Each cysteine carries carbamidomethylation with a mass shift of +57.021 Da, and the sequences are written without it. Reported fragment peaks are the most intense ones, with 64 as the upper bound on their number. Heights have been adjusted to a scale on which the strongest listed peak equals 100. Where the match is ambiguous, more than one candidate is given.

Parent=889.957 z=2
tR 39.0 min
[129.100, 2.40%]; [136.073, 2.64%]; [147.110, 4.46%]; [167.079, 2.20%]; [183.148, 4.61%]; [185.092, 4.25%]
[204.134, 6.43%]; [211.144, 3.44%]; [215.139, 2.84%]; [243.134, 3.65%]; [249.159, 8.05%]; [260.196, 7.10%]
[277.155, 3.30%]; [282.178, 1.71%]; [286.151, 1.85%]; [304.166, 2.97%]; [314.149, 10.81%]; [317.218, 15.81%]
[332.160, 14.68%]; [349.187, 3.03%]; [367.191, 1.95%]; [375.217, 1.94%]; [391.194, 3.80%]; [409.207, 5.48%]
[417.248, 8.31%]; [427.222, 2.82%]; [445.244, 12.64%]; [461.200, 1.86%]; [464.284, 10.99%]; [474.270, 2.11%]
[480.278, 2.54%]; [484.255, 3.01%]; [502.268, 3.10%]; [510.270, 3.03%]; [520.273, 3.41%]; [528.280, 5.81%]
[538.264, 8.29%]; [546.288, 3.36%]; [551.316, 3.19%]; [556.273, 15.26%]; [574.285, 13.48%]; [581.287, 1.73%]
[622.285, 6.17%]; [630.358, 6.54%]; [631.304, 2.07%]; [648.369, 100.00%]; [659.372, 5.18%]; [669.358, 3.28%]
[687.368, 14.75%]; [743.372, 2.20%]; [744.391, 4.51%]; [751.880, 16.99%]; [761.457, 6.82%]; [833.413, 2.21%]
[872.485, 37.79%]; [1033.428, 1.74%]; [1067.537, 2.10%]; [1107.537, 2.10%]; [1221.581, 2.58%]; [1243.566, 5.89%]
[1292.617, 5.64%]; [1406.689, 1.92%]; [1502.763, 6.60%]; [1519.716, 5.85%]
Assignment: LYPIANGNNQSPIDIK and a sodium ion in place of a proton (+21.982 Da), position not fixed by the fragments
Confidence in the match: uncertain, 40%
Ion assignments:
y1+ 147.110
y2+ 260.196
y10+ 1107.537
y11+ 1221.581
y12+ 1292.617
y14+ 1502.763
y14++ 751.880
y15++ 833.413
b2+ 277.155
b14+ 1519.716
y14-NH3++ 743.372
b10-H2O+ 1067.537
a2+ 249.159
imm Y 136.073

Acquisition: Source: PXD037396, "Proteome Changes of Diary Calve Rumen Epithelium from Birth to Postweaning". The sample was prepared from Bos taurus. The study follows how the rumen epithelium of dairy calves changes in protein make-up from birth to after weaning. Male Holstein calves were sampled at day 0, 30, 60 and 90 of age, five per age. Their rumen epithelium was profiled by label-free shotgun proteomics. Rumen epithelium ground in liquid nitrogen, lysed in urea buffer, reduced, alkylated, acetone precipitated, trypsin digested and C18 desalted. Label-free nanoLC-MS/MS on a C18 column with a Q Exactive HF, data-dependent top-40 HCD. Sample conditions: strain: Holstein; material: rumen epithelium. Enzymatic digestion was performed using trypsin. Fragmentation by HCD; spectra measured on Q Exactive HF.